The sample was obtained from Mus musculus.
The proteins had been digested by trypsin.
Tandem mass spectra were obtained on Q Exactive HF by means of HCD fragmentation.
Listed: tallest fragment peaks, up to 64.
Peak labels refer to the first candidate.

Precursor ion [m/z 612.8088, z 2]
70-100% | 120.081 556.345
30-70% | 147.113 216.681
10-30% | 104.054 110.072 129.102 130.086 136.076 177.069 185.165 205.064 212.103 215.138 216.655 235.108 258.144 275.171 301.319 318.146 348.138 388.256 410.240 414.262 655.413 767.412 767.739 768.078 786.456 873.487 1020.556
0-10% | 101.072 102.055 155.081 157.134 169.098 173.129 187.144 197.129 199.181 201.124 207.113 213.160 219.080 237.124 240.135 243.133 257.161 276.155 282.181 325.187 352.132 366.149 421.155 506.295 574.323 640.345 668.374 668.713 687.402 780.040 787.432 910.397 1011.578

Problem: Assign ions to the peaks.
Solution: 101.072: Imm-Q | 104.054: Imm-M | 120.081: Imm-F | 129.102: y1-H2O+ | 130.086: y1-NH3+ | 147.113: y1+ | 169.098: int PA | 177.069: a2+ | 197.129: int VP | 205.064: b2+ | 207.113: int FS-CO | 219.080: int SM | 235.108: int FS | 257.161: y2-H2O+ | 258.144: y2-NH3+ | 275.171: y2+ | 282.181: int PAL | 318.146: int SMV | 348.138: int FSM-H2O | 352.132: b3+ | 366.149: int FSM | 388.256: y3+ | 410.240: int PALQ | 421.155: b4-H2O+ | 556.345: y5+ | 655.413: y6+ | 786.456: y7+ | 873.487: y8+ | 1020.556: y9+

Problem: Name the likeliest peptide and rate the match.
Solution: TCFSMVPALQK
Probability: 99%
Competing matches: -

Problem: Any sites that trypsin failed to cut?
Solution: No missed sites.

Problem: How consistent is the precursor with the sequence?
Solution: Against the calculated m/z of 612.8094, the error is -1.0 ppm.

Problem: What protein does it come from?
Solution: Isochorismatase domain-containing protein 2A (Isoc2a, P85094), residues 83 to 93.